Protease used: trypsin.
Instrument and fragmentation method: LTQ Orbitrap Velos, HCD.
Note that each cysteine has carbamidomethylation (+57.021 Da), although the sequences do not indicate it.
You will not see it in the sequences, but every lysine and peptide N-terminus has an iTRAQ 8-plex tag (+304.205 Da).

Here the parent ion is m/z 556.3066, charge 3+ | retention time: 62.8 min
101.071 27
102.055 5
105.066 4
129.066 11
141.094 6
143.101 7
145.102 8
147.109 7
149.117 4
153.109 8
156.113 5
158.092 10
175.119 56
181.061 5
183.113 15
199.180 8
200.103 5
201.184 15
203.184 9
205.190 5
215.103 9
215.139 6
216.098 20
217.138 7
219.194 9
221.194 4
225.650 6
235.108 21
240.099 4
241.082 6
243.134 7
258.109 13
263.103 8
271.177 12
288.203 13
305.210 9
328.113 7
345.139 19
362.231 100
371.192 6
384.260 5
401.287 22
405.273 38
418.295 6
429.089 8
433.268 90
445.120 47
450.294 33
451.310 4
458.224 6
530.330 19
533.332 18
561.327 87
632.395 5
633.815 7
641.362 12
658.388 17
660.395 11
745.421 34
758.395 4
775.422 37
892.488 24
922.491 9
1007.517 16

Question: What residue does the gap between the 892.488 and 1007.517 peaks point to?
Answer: With a residue mass of 115.027, aspartate (D) matches the gap of 115.029.

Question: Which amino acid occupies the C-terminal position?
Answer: The residue is arginine (R).

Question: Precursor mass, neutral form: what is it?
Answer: The value is 1665.898 Da, the product of (m/z − 1.00728) and 3.

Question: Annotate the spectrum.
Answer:
- 362.23: b1
- 433.27: b2
- 561.33: b3
- 175.12: y1
- 405.27: a2
- 775.42: b5
- 745.42: y6
- 101.07: Q immonium
- 892.49: y7
- 401.29: y3
- 235.11: int. FS
- 216.10: int. SQ
- 345.14: int. SQE
- 530.33: y4
- 533.33: a3
- 658.39: y5
- 1007.52: y8
- 288.20: y2
- 258.11: int. QE
- 271.18: y2-NH3
- 641.36: y5-NH3
- 660.40: b4
- 158.09: y1-NH3
- 305.21: tag ion
- 215.10: int. VD
- 922.49: b6
- 263.10: int. DF
- 243.13: int. EL
- 371.19: int. QEL
- 215.14: int. EL-CO
- 458.22: int. SQEL
- 384.26: y3-NH3
- 632.40: a4
- 200.10: int. AQ
- 102.06: E immonium
- 240.10: int. QE-H2O
- 758.40: b5-NH3

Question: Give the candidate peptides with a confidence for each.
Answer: {"GAQVDFSQELIR": "99%"}

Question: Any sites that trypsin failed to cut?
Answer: None present.

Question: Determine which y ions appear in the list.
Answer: y1, y2, y3, y4, y5, y6, y7 and y8.

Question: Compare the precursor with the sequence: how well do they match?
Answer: Taking 556.3070 as the calculated m/z, the error equals -0.8 ppm.